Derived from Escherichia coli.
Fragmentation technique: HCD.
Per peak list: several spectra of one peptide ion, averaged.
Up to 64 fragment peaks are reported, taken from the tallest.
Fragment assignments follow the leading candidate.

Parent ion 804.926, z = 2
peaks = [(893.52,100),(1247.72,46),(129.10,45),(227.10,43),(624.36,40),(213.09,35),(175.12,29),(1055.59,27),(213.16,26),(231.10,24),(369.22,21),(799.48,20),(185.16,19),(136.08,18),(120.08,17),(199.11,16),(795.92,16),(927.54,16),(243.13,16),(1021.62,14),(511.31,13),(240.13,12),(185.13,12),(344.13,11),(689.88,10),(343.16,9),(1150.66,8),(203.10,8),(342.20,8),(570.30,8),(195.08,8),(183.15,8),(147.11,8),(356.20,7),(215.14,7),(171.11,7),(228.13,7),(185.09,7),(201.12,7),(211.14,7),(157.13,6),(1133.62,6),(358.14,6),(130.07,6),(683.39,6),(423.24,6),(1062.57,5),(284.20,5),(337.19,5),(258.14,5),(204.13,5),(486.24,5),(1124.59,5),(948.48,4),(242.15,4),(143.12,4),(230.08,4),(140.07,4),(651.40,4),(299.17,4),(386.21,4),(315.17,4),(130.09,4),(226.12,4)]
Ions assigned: 175.12 -> y1; 423.24 -> y3; 570.30 -> y4; 683.39 -> y5; 893.52 -> y7; 1021.62 -> y8; 511.31 -> y8^2; 1150.66 -> y9; 1247.72 -> y10; 624.36 -> y10^2; 689.88 -> y11^2; 231.10 -> b2; 213.09 -> b2-H2O; 344.13 -> b3-H2O; 203.10 -> a2; 795.92 -> parent-H2O^2; 183.15 -> int(PL-CO); 199.11 -> int(PE-CO); 211.14 -> int(PL); 227.10 -> int(PE); 240.13 -> int(EK-H2O); 258.14 -> int(EK); 358.14 -> int(MPE); 486.24 -> int(MPEK); 120.08 -> immonium F
Candidates, best first:
1) ETMPEKPLLFTFR (0.99)
Mods: none; Chemical formula: C75H117N17O20S; Calculated monoisotopic mass: 1607.8382 Da; Intensity explained: 56%; Protein match: 3-dehydroquinate dehydratase (aroD, P05194); Organism: Escherichia coli; Residues the ladder does not order: E1-T2, P7-L8, T11-F12